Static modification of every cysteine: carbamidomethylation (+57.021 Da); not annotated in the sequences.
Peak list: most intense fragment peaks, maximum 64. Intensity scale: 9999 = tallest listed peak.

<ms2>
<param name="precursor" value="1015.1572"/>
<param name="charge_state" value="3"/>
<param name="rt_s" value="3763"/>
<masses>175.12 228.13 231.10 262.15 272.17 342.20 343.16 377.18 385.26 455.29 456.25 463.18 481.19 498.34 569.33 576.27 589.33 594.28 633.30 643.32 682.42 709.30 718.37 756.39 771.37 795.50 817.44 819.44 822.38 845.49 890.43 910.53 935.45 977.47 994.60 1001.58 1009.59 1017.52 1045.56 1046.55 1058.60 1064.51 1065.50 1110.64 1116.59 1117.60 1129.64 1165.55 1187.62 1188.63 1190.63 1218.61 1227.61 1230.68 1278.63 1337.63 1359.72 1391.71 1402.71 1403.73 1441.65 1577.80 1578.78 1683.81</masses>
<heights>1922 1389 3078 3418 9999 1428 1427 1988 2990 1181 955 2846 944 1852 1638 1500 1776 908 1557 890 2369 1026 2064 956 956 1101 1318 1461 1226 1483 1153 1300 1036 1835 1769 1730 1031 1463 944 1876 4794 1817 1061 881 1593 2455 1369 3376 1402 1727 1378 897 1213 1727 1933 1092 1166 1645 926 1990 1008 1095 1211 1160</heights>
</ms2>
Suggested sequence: TEYSIPDASSIQAFMSQAADLVELVDSR
Match confidence: 90%
Formula: C131H207N33O48S
Precursor error: +0.2 ppm
Intensity explained: 28%
Backbone bonds with an ion: 13 of 27
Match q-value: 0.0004
Order not fixed by the main ion series: T1-E2, Y3-S4, P6-M15, S16-Q17, D20-L21, L24-V25
Matched peaks: 175.12: y1, 262.15: y2, 377.18: y3, 589.33: y5, 718.37: y6, 817.44: y7, 1045.56: y9, 1116.59: y10, 1187.62: y11, 1402.71: y13, 231.10: b2, 481.19: b4, 594.28: b5, 463.18: b4-H2O, 576.27: b5-H2O, 342.20: internal LVE, 455.29: internal LVEL, 1188.63: y11 13C

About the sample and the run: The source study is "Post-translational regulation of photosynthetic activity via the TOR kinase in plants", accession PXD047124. This sample is of Nicotiana benthamiana origin. Conditions of this sample: material: leaf; treatment: biotin labelling; time: 2 h; extract: streptavidin enrichment of biotinylated proteins. The proteins had been digested by trypsin. The mass spectrometer used was Q Exactive, with HCD as the fragmentation method.